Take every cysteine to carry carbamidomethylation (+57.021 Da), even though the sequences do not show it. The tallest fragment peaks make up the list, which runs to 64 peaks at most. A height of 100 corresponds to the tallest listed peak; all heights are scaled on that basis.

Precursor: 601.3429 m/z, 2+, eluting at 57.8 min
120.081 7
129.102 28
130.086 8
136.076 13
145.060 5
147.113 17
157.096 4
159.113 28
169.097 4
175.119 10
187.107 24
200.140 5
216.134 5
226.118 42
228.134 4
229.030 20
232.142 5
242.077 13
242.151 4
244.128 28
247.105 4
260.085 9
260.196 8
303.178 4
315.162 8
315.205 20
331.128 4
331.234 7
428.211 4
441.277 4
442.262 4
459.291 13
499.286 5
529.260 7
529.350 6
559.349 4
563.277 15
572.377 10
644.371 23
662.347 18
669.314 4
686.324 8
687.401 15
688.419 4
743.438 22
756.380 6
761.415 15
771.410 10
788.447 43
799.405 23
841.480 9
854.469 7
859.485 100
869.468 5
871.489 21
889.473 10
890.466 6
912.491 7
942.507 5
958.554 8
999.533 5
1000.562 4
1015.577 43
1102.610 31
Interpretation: VSGVATDIQALK (99%)
Elemental formula: C52H92N14O18
Theoretical neutral mass: 1200.6714 Da
Share of listed intensity explained: 58%
Cleavages seen: 11 of 11
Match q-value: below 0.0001
Source protein: Breakpoint cluster region protein (BCR, P11274)
Location: 1091-1102
Protein's organism: Homo sapiens
Observed mass: 1200.671 Da
Order taken from the database: none
Assignments: {"129.102": "y1-H2O", "130.086": "y1-NH3", "145.060": "int. SG", "147.113": "y1", "157.096": "int. GV", "159.113": "a2", "169.097": "b2-H2O", "187.107": "b2", "216.134": "a3", "226.118": "b3-H2O", "228.134": "int. GVA", "242.151": "int. IQ", "244.128": "b3", "260.196": "y2", "331.234": "y3", "428.211": "int. DIQA", "442.262": "y4-NH3", "459.291": "y4", "499.286": "y10-H2O^2", "572.377": "y5", "687.401": "y6", "788.447": "y7", "841.480": "y8-H2O", "859.485": "y8", "958.554": "y9", "1015.577": "y10", "1102.610": "y11"}
Likely interfering peptide: NRPSSGSLIQVVTTEGR, 3+, precursor 600.99. Ions: y1 175.119, y2 232.142, y5 563.277, y6 662.347, b7 686.324, y7 761.415, b8 799.405, y8 889.473, b9 912.491

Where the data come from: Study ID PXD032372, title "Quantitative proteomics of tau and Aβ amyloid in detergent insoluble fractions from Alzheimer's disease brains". Taxon: Homo sapiens. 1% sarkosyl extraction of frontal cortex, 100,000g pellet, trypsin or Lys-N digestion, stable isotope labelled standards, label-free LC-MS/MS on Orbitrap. Sample details: material: frontal cortex; clinical group: Alzheimer's disease. Cleavage enzyme: trypsin. Mass spectrometer: Orbitrap Eclipse. Fragmentation method: HCD.